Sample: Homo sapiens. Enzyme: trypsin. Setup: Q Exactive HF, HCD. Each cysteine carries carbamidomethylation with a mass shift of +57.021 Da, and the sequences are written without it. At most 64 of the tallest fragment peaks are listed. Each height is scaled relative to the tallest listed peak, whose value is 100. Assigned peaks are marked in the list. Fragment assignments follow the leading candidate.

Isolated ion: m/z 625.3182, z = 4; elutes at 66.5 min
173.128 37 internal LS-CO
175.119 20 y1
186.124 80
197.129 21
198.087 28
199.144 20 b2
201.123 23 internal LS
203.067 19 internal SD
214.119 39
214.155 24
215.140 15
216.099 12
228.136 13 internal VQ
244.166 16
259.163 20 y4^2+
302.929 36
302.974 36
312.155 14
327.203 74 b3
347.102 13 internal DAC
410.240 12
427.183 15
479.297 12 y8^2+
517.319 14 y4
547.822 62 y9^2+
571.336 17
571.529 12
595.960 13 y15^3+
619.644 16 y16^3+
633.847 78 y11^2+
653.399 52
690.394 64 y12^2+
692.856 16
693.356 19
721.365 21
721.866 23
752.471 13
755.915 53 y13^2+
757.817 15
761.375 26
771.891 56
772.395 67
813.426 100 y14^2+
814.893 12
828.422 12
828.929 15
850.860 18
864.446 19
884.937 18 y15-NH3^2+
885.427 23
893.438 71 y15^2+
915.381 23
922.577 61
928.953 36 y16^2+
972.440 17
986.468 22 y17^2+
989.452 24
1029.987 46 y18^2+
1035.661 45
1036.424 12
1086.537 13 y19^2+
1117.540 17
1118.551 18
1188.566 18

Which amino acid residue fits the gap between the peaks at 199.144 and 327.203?
The spacing comes out at 128.059. That corresponds to glutamine (Q), residue mass 128.059.

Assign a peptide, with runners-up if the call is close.
1. VVQLSDACDMLGDHIVLDSVRR (near certain)

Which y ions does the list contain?
y1, y4, y8, y9, y11, y12, y13, y14, y15, y16, y17, y18 and y19.

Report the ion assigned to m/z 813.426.
m/z 813.426 is due to y14^2+, that is, the last 14 residues (DMLGDHIVLDSVRR), charge 2+.